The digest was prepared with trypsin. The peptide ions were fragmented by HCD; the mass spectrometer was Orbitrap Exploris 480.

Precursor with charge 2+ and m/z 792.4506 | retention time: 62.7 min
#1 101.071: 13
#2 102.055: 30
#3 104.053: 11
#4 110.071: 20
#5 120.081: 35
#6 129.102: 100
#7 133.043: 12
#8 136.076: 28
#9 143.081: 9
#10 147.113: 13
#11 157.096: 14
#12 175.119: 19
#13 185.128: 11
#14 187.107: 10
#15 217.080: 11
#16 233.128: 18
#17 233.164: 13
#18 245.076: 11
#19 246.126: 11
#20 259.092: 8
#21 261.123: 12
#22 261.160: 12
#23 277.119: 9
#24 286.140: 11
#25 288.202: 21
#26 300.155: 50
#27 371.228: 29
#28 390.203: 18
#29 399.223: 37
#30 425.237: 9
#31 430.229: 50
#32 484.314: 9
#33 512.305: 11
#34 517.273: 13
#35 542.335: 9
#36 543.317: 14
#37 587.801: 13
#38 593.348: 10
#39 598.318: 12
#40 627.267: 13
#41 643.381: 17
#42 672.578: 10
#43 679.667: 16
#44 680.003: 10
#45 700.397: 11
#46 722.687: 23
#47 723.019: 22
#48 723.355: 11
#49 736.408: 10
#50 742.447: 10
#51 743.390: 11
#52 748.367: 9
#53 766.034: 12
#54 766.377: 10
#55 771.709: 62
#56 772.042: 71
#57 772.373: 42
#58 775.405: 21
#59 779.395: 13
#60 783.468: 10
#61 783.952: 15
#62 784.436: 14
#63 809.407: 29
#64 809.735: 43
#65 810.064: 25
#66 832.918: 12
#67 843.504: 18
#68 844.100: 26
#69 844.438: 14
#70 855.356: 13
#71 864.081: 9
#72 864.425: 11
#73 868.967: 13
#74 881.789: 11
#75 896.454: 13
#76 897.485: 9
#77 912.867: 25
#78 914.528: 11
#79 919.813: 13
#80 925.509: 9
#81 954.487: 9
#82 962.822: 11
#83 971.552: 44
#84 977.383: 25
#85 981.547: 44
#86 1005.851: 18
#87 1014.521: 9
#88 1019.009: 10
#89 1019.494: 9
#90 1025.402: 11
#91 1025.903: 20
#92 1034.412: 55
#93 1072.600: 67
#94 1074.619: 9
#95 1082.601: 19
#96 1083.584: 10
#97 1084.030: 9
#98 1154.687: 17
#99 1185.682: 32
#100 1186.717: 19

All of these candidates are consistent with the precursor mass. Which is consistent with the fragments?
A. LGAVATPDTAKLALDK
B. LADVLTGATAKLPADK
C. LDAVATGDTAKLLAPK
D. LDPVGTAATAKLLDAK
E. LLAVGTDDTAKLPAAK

B
The matched b and y ions number 2 for A, 16 for B, 5 for C, 3 for D and 2 for E.

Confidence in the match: 99%
Fragment ions: 147.113 y1 | 430.229 y4 | 543.317 y5 | 742.447 y7 | 843.504 y8 | 914.528 y9 | 971.552 y10 | 1072.600 y11 | 1185.682 y12 | 593.348 y12²⁺ | 700.397 y14²⁺ | 185.128 b2 | 300.155 b3 | 399.223 b4 | 512.305 b5 | 1154.687 b12 | 129.102 y1-H2O | 371.228 a4 | 484.314 a5 | 286.140 int ADV